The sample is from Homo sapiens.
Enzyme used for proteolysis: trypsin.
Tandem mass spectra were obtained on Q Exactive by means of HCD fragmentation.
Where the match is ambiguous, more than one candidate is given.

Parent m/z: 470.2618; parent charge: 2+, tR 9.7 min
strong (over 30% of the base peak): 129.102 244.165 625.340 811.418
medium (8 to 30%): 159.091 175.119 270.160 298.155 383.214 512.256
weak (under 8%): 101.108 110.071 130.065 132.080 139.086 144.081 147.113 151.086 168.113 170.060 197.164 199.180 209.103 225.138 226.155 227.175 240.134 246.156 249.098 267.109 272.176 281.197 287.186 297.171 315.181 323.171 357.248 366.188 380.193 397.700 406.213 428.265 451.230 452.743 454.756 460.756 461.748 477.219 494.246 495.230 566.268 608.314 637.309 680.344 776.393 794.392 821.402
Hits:
1. KWLEHAR (confidence 0.99)
Modified residues: none
Formula: C43H66N14O10
Share of listed intensity explained: 64%
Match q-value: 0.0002
Species: Homo sapiens
Precursor neutral mass: 938.509 Da
Residues the ladder does not order: none
Explained peaks:
y1: 175.119
y2: 246.156
y3: 383.214
y4: 512.256
y5: 625.340
y6: 811.418
y6++: 406.213
b2: 315.181
b3: 428.265
y3-NH3: 366.188
y4-H2O: 494.246
y4-NH3: 495.230
y5-NH3: 608.314
y6-NH3: 794.392
y6-NH3++: 397.700
b2-H2O: 297.171
b2-NH3: 298.155
a1: 101.108
a2: 287.186
precursor-NH3++: 461.748
int(HA): 209.103
int(EH-H2O): 249.098
int(EH): 267.109
int(LEH): 380.193
int(LEHA): 451.230
int(WLEH): 566.268
imm(H): 110.071
imm(W): 159.091